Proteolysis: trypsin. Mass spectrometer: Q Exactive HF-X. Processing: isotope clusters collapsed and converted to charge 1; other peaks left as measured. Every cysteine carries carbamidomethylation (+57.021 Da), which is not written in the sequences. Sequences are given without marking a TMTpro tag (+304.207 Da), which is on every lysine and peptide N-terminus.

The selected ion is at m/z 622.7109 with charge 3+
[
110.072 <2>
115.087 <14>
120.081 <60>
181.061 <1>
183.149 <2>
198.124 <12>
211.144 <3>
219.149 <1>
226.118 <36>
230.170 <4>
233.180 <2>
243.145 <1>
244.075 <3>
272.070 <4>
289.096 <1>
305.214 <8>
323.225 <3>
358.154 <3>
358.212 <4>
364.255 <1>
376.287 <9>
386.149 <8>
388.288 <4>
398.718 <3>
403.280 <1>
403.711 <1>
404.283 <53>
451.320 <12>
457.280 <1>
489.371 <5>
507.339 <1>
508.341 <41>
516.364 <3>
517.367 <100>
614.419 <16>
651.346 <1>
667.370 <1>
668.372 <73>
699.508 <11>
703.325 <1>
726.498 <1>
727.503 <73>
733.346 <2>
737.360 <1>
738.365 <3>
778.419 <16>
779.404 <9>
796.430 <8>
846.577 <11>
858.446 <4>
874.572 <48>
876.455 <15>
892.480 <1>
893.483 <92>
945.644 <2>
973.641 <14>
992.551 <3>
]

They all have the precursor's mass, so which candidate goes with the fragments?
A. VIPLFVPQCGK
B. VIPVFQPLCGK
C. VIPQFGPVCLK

Choice A (VIPLFVPQCGK).

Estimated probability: 99%
Peaks accounted for: y1 at 451.320; y2 at 508.341; y3 at 668.372; y4 at 796.430; y4++ at 398.718; y5 at 893.483; y6 at 992.551; b1 at 404.283; b2 at 517.367; b3 at 614.419; b4 at 727.503; b5 at 874.572; b6 at 973.641; y3-NH3 at 651.346; y4-H2O at 778.419; y4-NH3 at 779.404; y5-NH3 at 876.455; a1 at 376.287; a2 at 489.371; a4 at 699.508; a5 at 846.577; a6 at 945.644; IP-CO internal at 183.149; PQ-CO internal at 198.124; IP internal at 211.144; PQ internal at 226.118; QC internal at 289.096; PLF internal at 358.212; PQC internal at 386.149; PLFV internal at 457.280; imm(F) at 120.081; cleaved tag at 305.214